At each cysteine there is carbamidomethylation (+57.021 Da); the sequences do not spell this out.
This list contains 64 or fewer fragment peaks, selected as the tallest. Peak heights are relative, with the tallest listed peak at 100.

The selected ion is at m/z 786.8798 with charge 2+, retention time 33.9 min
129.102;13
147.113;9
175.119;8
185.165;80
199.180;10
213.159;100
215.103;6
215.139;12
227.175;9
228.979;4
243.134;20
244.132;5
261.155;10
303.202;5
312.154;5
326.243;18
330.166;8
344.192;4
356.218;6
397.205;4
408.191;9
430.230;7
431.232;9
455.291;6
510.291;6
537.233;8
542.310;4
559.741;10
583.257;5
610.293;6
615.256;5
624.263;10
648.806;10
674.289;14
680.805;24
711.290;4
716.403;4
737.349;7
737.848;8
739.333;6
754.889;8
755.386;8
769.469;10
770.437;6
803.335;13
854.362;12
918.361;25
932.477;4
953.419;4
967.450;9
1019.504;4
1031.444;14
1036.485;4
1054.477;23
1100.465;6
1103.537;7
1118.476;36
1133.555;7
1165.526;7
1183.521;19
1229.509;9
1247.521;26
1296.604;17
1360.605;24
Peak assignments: {"147.113": "y(1) +K", "261.155": "y(3) +GG", "408.191": "y(4) +M[Oxidation]", "537.233": "y(5) +E", "674.289": "y(6) +H", "803.335": "y(7) +E", "918.361": "y(8) +D", "1031.444": "y(9) +L", "1118.476": "y(10) +S", "559.741": "y(10)++", "1247.521": "y(11) +E", "624.263": "y(11)++", "1360.605": "y(12) +L", "680.805": "y(12)++", "737.349": "y(13)++ +L", "213.159": "b(2) +VL", "326.243": "b(3) +L", "455.291": "b(4) +E", "129.102": "y(1)-H2O", "244.132": "y(3)-NH3", "344.192": "y(4)-CH4SO", "610.293": "y(6)-CH4SO", "739.333": "y(7)-CH4SO", "854.362": "y(8)-CH4SO", "967.450": "y(9)-CH4SO", "1054.477": "y(10)-CH4SO", "1100.465": "y(10)-H2O", "1183.521": "y(11)-CH4SO", "1229.509": "y(11)-H2O", "615.256": "y(11)-H2O++", "1296.604": "y(12)-CH4SO", "648.806": "y(12)-CH4SO++", "185.165": "a(2)", "199.180": "LL-CO internal", "215.139": "LE-CO internal", "227.175": "LL internal", "243.134": "LE internal", "312.154": "LES-H2O internal", "330.166": "LES internal", "356.218": "LLE internal", "737.848": "y(13)++ isotope"}
ID: VLLESLDEHEM[Oxidation]GGK
Est. probability: 0.99
Runners-up: none in contention
Elemental formula: C66H109N17O25S | Monoisotopic mass: 1571.7501 Da | Precursor mass error: -3.2 ppm | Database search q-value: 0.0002 | Measured neutral mass: 1571.745 Da | Residues the ladder does not order: none

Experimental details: Experimental condition: organism: Metallosphaera javensis; material: whole cells; treatment: none (host monoculture). The peptides result from digestion with trypsin. For these measurements the instrument was Orbitrap Exploris 480 and fragmentation was done by HCD.